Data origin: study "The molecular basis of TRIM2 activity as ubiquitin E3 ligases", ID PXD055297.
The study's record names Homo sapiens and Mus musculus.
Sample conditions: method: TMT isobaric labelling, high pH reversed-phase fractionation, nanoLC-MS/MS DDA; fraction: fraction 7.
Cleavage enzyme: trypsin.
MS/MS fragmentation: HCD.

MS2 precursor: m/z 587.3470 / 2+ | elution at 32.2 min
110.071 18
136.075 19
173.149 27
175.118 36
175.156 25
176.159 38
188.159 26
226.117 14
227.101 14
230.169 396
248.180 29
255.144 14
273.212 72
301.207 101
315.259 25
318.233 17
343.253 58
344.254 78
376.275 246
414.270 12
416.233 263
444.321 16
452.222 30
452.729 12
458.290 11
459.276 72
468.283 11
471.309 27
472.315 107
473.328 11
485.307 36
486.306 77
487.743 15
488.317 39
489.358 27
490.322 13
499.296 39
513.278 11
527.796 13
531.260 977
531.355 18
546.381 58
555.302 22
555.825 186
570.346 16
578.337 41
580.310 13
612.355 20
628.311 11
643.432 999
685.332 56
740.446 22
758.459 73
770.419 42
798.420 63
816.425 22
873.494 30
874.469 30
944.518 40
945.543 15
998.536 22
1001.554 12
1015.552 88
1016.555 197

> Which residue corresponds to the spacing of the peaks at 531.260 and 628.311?
Gap 97.051: proline (P), residue mass 97.053.

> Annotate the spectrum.
cleaved tag: 230.169
a1: 273.212
b1: 301.207
y1: 376.275
b2: 416.233
y2: 489.358
b3: 531.260
y3: 546.381
parent-18^2: 578.337
b4: 628.311
y4: 643.432
b5: 685.332
y5-18: 740.446
y5: 758.459
a6: 770.419
b6: 798.420
y6: 873.494

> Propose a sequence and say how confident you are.
* [TMT6plex]-ADDPGIK[TMT6plex]: firm, 99%

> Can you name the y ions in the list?
y1, y2, y3, y4, y5 and y6.

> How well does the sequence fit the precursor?
Error -1.1 ppm vs. calculated m/z 587.3476.